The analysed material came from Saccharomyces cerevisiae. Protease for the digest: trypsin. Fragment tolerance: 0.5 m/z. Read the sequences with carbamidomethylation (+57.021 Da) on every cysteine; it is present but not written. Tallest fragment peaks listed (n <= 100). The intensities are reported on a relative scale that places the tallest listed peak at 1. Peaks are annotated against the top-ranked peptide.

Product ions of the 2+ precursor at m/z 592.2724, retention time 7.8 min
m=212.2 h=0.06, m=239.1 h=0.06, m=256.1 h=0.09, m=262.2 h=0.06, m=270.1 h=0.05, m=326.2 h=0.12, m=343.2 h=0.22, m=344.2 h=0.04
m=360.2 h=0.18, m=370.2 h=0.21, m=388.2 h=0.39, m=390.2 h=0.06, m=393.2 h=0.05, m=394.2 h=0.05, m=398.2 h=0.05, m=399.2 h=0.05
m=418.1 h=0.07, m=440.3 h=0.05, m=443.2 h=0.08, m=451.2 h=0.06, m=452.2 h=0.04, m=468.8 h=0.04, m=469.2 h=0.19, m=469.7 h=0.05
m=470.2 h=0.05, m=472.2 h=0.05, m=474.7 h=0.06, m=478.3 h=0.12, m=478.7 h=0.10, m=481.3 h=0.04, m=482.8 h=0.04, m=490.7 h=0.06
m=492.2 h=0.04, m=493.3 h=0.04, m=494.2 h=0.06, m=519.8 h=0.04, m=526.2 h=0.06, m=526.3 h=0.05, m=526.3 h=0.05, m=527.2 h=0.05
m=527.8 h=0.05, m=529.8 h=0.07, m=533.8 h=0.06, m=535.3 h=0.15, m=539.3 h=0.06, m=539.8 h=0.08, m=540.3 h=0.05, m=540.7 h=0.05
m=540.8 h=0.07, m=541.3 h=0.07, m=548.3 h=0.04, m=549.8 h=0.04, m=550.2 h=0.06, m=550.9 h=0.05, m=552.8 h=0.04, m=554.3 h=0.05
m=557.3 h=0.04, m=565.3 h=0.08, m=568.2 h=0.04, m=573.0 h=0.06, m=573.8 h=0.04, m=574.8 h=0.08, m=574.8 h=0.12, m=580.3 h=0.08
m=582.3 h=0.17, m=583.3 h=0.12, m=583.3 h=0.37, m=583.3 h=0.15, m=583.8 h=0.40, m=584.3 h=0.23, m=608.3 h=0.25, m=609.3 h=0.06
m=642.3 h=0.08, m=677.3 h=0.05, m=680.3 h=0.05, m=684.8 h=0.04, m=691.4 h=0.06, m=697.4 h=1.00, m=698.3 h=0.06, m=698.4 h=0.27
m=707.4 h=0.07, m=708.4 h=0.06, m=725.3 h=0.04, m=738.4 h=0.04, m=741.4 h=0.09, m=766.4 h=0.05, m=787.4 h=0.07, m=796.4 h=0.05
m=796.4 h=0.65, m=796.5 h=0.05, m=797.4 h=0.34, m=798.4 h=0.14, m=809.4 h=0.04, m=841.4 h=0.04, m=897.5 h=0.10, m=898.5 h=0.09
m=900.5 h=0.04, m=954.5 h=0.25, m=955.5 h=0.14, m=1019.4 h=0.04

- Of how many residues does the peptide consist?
  12 residues in total.

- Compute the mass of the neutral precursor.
  1182.530 Da [(m/z − 1.00728) × 2].

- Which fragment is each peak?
  b2-H2O 212.2
b3-NH3 270.1
y3 326.2
a4 360.2
b4-H2O 370.2
b4 388.2
b5-H2O 469.2
y11^2 535.3
y6-NH3 565.3
y6 582.3
prec-H2O^2 583.3
b7-NH3 642.3
y7-NH3 680.3
y7 697.4
y7 13C 698.3
b8 787.4
y8 796.4
b9-NH3 841.4
y9 897.5
y10 954.5
y10 13C 955.5

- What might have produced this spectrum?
  NDGTVDGQAHVA
Match confidence: very strong